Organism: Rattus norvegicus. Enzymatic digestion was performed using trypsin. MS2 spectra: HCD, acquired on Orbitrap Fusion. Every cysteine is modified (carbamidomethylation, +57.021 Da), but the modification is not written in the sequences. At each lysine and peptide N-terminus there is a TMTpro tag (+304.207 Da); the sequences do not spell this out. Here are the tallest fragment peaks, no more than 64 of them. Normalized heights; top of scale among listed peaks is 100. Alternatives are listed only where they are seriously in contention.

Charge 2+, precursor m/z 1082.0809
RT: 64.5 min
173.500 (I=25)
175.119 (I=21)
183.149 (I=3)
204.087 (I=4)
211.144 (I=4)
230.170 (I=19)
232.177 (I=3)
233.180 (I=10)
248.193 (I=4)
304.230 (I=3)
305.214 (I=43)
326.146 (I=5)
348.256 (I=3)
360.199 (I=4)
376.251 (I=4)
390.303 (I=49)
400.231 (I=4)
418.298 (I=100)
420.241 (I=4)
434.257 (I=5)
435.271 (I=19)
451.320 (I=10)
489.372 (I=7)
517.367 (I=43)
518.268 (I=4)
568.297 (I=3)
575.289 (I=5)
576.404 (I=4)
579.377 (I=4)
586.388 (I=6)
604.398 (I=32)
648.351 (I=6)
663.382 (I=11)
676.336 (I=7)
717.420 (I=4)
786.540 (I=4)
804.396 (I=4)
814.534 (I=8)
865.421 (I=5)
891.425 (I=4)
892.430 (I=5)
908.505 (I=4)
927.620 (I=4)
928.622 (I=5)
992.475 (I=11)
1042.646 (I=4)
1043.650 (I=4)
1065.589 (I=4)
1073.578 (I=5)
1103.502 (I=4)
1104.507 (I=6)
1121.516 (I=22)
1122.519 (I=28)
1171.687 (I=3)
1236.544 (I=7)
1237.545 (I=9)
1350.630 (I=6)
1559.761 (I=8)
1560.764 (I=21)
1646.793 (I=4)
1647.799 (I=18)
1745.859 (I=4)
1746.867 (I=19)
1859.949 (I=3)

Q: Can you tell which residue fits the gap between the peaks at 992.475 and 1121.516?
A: Between the peaks lies a gap of 129.041, matching glutamate (E), for which the residue mass is 129.043.

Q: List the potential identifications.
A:
- IVSPLIDETSQTGGTGQR (confidence 0.99)

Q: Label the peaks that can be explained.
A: 175.119 -> y1, 360.199 -> y3, 518.268 -> y5, 575.289 -> y6, 676.336 -> y7, 804.396 -> y8, 891.425 -> y9, 992.475 -> y10, 1121.516 -> y11, 1236.544 -> y12, 1559.761 -> y15, 1646.793 -> y16, 1745.859 -> y17, 418.298 -> b1, 517.367 -> b2, 604.398 -> b3, 814.534 -> b5, 927.620 -> b6, 1042.646 -> b7, 1171.687 -> b8, 1103.502 -> y11-18, 586.388 -> b3-18, 390.303 -> a1, 489.372 -> a2, 576.404 -> a3, 786.540 -> a5, 183.149 -> int PL-28, 211.144 -> int PL, 568.297 -> int PLIDE, 305.214 -> tag ion, 892.430 -> y9 iso1, 1043.650 -> b7 iso1, 1122.519 -> y11 iso1, 1237.545 -> y12 iso1

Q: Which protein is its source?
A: Dual specificity calcium/calmodulin-dependent 3',5'-cyclic nucleotide phosphodiesterase 1C (Pde1c, Q63421), residues 509 to 526.

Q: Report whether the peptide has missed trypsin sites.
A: No missed cleavages.

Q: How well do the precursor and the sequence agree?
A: We calculate m/z 1082.0825, so the error is -1.4 ppm.

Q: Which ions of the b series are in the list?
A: b1, b2, b3, b5, b6, b7 and b8.